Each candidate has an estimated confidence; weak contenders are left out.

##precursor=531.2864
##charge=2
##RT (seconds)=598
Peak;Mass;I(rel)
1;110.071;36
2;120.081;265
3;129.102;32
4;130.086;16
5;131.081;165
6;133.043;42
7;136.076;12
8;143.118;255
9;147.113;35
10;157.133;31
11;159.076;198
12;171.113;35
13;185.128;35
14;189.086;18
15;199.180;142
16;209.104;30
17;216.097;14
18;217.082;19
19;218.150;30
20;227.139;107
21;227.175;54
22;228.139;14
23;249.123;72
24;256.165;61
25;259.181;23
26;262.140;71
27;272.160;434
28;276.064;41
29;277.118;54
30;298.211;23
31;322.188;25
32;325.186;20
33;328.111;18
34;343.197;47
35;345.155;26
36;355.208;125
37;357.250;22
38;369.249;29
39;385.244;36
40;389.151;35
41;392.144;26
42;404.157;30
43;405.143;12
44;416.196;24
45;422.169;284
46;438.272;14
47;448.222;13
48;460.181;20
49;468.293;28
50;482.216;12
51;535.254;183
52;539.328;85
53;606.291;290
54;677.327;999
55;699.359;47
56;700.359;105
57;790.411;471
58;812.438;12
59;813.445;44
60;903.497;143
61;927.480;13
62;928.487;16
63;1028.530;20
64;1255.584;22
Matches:
* SALIAALC(cam)DK | 99%
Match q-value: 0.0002
Residues the ladder does not order: S1-A2
Labelled peaks: 147.11 y1 | 262.14 y2 | 422.17 y3 | 535.25 y4 | 606.29 y5 | 677.33 y6 | 790.41 y7 | 903.50 y8 | 159.08 b2 | 272.16 b3 | 385.24 b4 | 129.10 y1-H2O | 130.09 y1-NH3 | 404.16 y3-H2O | 405.14 y3-NH3 | 438.27 b5-H2O | 131.08 a2 | 357.25 a4 | 157.13 int AL-CO | 185.13 int AL | 199.18 int LI-CO | 227.18 int LI | 256.17 int IAA | 276.06 int C(cam)D | 298.21 int ALI | 369.25 int ALIA | 389.15 int LC(cam)D | 416.20 int AALC(cam) | 133.04 C(cam) immonium

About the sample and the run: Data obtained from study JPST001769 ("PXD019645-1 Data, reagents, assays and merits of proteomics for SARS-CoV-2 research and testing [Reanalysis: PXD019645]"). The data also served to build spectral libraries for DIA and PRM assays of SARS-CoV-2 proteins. Proteolysis was carried out with trypsin. Tandem mass spectra were obtained on Orbitrap Fusion Lumos.